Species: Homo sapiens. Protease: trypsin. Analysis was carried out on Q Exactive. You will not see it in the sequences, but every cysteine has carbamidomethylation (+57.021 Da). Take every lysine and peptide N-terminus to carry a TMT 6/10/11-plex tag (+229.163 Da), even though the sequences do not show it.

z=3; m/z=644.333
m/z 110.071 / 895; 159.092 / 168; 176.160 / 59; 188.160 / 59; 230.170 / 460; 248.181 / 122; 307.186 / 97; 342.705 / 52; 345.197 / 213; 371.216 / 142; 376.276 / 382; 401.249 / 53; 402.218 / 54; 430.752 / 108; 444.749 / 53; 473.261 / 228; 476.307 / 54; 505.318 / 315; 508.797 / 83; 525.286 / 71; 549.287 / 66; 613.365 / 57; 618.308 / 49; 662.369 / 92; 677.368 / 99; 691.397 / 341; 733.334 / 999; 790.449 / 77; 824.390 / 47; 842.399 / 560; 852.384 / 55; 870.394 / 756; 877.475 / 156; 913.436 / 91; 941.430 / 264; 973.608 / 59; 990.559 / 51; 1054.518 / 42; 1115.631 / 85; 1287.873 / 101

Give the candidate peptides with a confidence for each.
DWSDHALWWEK, very strong, 99%

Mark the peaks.
y1+ = 376.28, y2+ = 505.32, y3+ = 691.40, y4+ = 877.48, y5+ = 990.56, b1+ = 345.20, b3+ = 618.31, b4+ = 733.33, b5+ = 870.39, b6+ = 941.43, b7+ = 1054.52, b5-H2O+ = 852.38, a5+ = 842.40, a6+ = 913.44, imm. H = 110.07, imm. W = 159.09, tag ion = 230.17